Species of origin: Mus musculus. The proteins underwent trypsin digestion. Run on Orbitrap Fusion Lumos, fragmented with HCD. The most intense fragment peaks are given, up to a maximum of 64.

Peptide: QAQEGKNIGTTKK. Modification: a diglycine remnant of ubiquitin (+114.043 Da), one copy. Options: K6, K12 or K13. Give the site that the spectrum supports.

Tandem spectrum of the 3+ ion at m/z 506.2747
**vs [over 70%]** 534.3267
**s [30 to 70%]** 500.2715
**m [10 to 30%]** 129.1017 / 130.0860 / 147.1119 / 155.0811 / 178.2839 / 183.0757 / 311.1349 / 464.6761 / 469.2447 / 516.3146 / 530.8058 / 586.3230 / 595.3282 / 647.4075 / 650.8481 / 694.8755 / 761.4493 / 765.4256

Site assignment: K6 (QAQEGK[GG]NIGTTKK). ion(s): y5 at 534.3267 and y6 at 647.4075 | fits: K6 | does not fit: K12. Ion(s) y1 at 147.1119, y5 at 534.3267 and y6 at 647.4075: match for K6, no match for K13.

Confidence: 0.99
Marked peaks: 534.3267: y5 | 500.2715: precursor-H2O 3+ | 311.1349: b3-NH3 | 129.1017: y1-H2O | 530.8058: y9 2+ | 761.4493: y7 | 650.8481: y11-NH3 2+ | 647.4075: y6 | 595.3282: y10 2+ | 183.0757: b2-NH3 | 694.8755: y12 2+ | 147.1119: y1 | 516.3146: y5-H2O | 586.3230: y10-H2O 2+ | 130.0860: y1-NH3